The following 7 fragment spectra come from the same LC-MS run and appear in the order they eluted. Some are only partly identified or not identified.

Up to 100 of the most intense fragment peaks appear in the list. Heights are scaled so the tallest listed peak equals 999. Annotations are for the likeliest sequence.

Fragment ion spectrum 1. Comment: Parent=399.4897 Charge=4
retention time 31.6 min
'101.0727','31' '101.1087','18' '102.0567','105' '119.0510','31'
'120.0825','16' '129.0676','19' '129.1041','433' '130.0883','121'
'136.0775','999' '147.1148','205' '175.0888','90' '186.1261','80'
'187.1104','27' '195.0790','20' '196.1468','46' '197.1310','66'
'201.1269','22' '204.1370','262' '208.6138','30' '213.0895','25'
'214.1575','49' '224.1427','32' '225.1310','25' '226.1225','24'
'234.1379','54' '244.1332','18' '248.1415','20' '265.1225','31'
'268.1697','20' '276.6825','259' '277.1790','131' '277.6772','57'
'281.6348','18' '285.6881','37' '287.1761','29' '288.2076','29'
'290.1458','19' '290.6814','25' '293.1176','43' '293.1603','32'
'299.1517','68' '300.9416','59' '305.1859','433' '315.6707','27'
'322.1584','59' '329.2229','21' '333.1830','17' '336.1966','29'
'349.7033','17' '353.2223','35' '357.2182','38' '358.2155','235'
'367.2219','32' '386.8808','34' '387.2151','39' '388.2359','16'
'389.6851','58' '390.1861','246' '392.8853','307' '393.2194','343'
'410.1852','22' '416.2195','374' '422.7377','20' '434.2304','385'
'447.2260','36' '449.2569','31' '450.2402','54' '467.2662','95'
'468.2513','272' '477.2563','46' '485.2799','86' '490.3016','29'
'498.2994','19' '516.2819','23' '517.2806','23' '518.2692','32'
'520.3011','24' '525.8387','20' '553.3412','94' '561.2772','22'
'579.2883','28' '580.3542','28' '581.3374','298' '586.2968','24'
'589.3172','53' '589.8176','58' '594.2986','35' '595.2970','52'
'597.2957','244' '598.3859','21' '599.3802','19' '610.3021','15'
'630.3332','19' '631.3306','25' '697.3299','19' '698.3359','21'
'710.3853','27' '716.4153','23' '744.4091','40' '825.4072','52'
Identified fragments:
mz,ion
102.0567,Imm-E
388.2359,y3
490.3016,b10^2+
517.2806,y4
Assignment: RLASGAGRPIVEVNR
Confidence in the match: 70%

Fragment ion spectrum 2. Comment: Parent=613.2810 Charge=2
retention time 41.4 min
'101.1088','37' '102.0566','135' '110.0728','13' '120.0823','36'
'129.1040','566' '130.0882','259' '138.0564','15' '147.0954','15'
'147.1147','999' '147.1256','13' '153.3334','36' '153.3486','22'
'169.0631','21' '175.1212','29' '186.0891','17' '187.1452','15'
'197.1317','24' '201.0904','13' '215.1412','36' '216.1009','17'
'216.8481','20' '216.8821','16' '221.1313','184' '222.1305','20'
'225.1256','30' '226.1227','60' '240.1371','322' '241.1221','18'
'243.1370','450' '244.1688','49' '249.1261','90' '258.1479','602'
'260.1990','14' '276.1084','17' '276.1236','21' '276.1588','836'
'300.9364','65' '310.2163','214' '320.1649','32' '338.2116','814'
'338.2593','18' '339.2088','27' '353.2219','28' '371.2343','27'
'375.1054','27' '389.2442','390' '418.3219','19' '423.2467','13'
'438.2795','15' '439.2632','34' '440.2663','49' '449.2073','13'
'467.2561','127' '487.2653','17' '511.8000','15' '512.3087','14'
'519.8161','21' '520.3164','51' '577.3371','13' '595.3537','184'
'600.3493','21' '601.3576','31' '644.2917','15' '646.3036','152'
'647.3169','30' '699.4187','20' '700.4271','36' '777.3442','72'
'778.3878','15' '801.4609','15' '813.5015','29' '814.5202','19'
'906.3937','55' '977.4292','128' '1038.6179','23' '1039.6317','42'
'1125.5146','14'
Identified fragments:
mz,ion
102.0566,Imm-E
120.0823,Imm-F
175.1212,y1
221.1313,a2
249.1261,b2
320.1649,b3
449.2073,b4
646.3036,y5
777.3442,y6
906.3937,y7
977.4292,y8
Assignment: TFAEMPMNER
Confidence in the match: 90%
Chemical formula: C51H80N14O17S2

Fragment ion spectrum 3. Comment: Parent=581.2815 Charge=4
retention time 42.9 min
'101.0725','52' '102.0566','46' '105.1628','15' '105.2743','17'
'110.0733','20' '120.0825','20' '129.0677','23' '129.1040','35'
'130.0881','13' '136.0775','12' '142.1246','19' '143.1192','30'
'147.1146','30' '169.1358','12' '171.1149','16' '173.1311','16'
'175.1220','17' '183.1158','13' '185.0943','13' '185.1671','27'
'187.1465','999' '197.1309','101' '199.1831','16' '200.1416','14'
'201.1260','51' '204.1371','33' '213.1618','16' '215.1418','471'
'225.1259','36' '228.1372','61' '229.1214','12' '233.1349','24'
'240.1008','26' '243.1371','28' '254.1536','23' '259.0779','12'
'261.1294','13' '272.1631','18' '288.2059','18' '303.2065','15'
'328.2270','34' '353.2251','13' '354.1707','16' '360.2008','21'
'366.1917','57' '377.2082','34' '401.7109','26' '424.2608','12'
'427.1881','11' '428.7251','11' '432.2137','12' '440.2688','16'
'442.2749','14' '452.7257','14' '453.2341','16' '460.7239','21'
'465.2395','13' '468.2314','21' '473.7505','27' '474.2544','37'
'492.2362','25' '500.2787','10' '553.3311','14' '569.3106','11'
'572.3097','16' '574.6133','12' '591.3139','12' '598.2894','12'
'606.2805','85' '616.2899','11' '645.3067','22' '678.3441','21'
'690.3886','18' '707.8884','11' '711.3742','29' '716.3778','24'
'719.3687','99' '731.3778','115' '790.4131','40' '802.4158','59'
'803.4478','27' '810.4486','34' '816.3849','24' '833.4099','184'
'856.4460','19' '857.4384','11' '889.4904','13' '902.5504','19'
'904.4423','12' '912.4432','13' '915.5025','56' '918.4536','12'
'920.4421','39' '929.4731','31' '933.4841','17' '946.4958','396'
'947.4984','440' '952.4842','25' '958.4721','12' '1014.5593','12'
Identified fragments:
mz,ion
101.0725,Imm-Q
102.0566,a1
110.0733,Imm-H
120.0825,Imm-F
129.1040,y1-H2O
130.0881,y1-NH3
136.0775,Imm-Y
147.1146,y1
204.1371,y2
215.1418,a2
225.1259,b2-H2O
243.1371,b2
303.2065,y3
354.1707,b3-H2O
428.7251,y8-CH4SO^2+
432.2137,y7^2+
440.2688,y4
460.7239,y8^2+
569.3106,y5
574.6133,y15^3+
716.3778,y6
856.4460,y8-CH4SO
920.4421,y8
Assignment: ELEQTYDHVTSVGM(+15.99)FEHVGK
Confidence in the match: 99%
Chemical formula: C101H152N26O35S
Probable second peptide in the scan: TILNLNDTEK, 2+, precursor 580.82. Ions: b3 328.2270, y3 377.2082, b4 442.2749, y4 492.2362, y5 606.2805, y6 719.3687, y7 833.4099, y8 946.4958

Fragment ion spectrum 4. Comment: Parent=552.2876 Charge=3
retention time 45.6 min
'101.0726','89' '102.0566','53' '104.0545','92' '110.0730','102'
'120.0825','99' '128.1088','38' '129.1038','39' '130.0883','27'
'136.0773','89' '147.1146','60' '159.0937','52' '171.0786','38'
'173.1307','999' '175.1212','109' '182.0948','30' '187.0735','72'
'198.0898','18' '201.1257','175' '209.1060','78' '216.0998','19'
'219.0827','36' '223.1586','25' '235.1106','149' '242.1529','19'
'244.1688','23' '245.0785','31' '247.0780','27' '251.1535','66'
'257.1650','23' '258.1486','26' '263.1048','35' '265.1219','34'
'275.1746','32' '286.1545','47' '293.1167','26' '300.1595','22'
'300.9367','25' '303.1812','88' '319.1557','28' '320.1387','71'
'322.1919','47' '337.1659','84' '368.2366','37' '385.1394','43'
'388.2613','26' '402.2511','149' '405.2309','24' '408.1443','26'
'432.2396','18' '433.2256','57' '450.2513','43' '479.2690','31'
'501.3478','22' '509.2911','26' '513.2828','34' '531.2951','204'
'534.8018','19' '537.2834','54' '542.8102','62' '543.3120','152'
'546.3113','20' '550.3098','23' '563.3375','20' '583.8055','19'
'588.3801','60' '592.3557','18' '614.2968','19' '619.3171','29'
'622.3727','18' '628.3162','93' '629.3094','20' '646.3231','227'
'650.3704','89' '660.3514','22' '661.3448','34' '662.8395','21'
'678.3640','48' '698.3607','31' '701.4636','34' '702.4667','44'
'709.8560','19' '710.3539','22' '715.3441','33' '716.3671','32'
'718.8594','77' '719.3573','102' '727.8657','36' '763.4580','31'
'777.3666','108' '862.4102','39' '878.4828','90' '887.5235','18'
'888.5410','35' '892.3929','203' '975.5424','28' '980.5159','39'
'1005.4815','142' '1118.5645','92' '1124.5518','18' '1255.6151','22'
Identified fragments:
mz,ion
101.0726,Imm-Q
102.0566,Imm-E
104.0545,Imm-M
110.0730,Imm-H
173.1307,a2
175.1212,y1
201.1257,b2
209.1060,int. AH
219.0827,int. DM-CO
223.1586,int. HL-CO
242.1529,int. LQ
245.0785,int. DE
247.0780,int. DM
251.1535,int. HL
286.1545,y2-NH3
303.1812,y2
322.1919,int. AHL
337.1659,int. QAH
402.2511,y3
450.2513,int. LQAH
479.2690,int. HLID
509.2911,a5
513.2828,y4-H2O
531.2951,y4
537.2834,b5
619.3171,y10-H2O^2+
622.3727,a6
628.3162,y10^2+
646.3231,y5
650.3704,b6
718.8594,y12-H2O^2+
719.3573,y12-NH3^2+
727.8657,y12^2+
763.4580,b7
777.3666,y6
878.4828,b8
892.3929,y7
1005.4815,y8
1118.5645,y9
1124.5518,b10
1255.6151,y10
Assignment: SLQAHLIDMDEVQR
Confidence in the match: 99%
Chemical formula: C69H115N21O24S

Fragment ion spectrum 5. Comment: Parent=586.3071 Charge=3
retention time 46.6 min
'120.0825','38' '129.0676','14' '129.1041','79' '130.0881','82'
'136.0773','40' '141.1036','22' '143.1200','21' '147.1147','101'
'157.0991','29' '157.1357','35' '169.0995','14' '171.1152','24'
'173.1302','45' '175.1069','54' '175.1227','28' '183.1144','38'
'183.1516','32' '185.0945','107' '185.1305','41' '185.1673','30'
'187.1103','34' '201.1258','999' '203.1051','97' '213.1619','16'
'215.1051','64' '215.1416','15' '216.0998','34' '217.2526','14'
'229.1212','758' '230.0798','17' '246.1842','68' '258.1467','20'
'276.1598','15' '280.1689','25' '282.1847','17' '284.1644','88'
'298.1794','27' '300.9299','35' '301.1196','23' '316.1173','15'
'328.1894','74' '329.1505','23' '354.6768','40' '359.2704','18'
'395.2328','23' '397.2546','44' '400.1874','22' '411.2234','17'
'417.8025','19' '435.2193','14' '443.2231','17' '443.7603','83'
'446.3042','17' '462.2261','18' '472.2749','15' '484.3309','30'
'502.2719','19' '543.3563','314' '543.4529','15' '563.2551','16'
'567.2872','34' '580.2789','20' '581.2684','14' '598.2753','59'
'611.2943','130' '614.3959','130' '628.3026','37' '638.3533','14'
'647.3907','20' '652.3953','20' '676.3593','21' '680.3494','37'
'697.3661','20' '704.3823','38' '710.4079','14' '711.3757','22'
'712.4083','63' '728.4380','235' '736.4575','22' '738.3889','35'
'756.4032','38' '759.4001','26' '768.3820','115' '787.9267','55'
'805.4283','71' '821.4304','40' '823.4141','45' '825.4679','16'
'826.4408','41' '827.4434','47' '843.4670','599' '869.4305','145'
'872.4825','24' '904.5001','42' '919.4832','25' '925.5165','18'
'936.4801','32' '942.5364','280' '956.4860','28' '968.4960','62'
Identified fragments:
mz,ion
129.1041,y1-H2O
130.0881,y1-NH3
147.1147,y1
258.1467,y2-H2O
276.1598,y2
354.6768,b7^2+
411.2234,b8^2+
462.2261,y4
611.2943,b6
676.3593,y6
759.4001,y7-CH4SO
821.4304,b8
872.4825,y8-CH4SO
936.4801,y8
Assignment: GRPADNPLIM(+15.99)TIADEK
Confidence in the match: 90%
Chemical formula: C74H125N21O26S
Probable second peptide in the scan: DLVDNAPSIVK, 2+, precursor 585.83. Ions: b2 229.1212, y2 246.1842, b3 328.1894, y3 359.2704, y4 446.3042, y5 543.3563, y6 614.3959, b6 628.3026, y7 728.4380, y8 843.4670, y9 942.5364

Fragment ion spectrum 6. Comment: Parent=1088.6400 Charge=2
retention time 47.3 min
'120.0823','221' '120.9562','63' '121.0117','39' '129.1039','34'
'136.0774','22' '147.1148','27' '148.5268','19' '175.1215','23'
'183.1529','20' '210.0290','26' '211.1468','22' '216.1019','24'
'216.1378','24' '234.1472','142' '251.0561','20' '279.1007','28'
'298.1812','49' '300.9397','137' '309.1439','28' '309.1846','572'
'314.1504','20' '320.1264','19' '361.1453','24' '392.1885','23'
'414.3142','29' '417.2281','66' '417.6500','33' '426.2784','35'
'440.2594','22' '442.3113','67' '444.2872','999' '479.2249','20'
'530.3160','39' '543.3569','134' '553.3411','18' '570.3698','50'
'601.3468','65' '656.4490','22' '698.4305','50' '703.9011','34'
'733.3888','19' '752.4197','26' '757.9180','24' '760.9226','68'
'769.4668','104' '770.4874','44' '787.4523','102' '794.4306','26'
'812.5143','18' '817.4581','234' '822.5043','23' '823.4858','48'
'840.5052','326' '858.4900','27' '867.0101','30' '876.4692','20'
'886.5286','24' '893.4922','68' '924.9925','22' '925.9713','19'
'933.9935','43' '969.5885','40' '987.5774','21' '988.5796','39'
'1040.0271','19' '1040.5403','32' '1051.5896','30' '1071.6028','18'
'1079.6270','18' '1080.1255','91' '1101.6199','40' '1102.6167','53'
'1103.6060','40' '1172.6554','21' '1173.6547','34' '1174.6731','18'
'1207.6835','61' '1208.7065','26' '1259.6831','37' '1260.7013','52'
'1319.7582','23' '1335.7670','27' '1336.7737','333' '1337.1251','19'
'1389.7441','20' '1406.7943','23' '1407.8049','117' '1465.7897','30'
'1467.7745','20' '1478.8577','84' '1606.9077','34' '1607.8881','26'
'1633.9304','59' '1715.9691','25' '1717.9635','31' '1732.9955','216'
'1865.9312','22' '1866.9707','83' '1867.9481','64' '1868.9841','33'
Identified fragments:
mz,ion
129.1039,y1-H2O
147.1148,y1
183.1529,int. PI-CO
211.1468,int. PI
216.1378,b2
234.1472,y2
298.1812,int. PIS
314.1504,int. QAN
414.3142,a4
426.2784,y4-H2O
442.3113,b4
444.2872,y4
543.3569,y5
553.3411,b5-NH3
570.3698,b5
656.4490,y6
698.4305,b6
703.9011,b14^2+
752.4197,b15-NH3^2+
760.9226,b15^2+
769.4668,b7
770.4874,y7
812.5143,a8
817.4581,b16^2+
822.5043,b8-H2O
823.4858,b8-NH3
840.5052,b8
858.4900,b17-NH3^2+
867.0101,b17^2+
969.5885,y9
1051.5896,b10
1079.6270,prec-H2O^2+
1080.1255,prec-NH3^2+
1207.6835,b12
1319.7582,y13-NH3
1335.7670,b13
1336.7737,y13
1406.7943,b14
1407.8049,y14
1478.8577,y15
1606.9077,y16
1633.9304,b16
1715.9691,b17-NH3
1717.9635,y17-NH3
1732.9955,b17
Assignment: KSLIQQAAPNGVQANIVPISK
Confidence in the match: 99%
Chemical formula: C96H166N28O29

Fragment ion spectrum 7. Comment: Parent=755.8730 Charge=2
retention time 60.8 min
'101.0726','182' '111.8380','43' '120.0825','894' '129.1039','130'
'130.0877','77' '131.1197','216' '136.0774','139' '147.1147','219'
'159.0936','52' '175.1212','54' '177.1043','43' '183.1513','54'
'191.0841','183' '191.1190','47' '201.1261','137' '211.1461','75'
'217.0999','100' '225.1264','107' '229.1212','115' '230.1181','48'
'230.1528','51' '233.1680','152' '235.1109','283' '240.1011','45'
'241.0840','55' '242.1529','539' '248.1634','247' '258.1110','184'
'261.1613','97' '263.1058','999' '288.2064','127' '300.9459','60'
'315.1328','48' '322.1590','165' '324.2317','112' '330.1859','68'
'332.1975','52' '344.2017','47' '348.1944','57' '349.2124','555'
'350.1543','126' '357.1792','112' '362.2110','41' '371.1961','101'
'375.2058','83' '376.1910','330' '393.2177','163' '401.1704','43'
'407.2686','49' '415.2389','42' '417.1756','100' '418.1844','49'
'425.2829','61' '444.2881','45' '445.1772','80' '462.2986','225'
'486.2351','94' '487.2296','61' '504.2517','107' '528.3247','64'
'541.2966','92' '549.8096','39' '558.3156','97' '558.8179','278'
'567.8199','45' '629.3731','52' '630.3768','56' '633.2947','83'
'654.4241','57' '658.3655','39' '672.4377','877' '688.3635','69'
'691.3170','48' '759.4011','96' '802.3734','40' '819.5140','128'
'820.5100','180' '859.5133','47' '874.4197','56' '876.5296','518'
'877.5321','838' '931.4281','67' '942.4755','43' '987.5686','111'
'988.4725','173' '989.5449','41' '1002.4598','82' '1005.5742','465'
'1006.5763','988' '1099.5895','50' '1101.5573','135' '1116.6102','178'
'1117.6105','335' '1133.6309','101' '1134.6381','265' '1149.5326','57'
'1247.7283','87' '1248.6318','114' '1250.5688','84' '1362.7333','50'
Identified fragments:
mz,ion
120.0825,Imm-F
175.1212,y1
233.1680,a2
261.1613,b2
288.2064,y2
344.2017,b3-H2O
362.2110,b3
802.3734,y6
931.4281,y7
1002.4598,y8
1149.5326,y9
1250.5688,y10
Assignment: FLTFAEMMHDLR
Confidence in the match: 90%
Chemical formula: C68H103N17O18S2
Probable second peptide in the scan: FDLQEGFPLLTTK, 2+, precursor 754.91. Ions: y1 147.1147, y2 248.1634, b2 263.1058, y3 349.2124, b3 376.1910, y4 462.2986, b4 504.2517, b5 633.2947, y6 672.4377, y8 876.5296, y9 1005.5742, y10 1133.6309

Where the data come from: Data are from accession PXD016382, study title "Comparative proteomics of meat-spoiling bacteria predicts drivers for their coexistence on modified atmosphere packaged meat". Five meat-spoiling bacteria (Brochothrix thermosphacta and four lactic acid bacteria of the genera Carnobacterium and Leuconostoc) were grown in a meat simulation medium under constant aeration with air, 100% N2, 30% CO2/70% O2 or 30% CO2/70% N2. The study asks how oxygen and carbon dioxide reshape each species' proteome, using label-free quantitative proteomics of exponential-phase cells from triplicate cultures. Sample conditions: material: bacterial cells; medium: meat simulation medium; time: exponential growth phase. Digestion was done with trypsin. Measured on Q Exactive HF-X (HCD).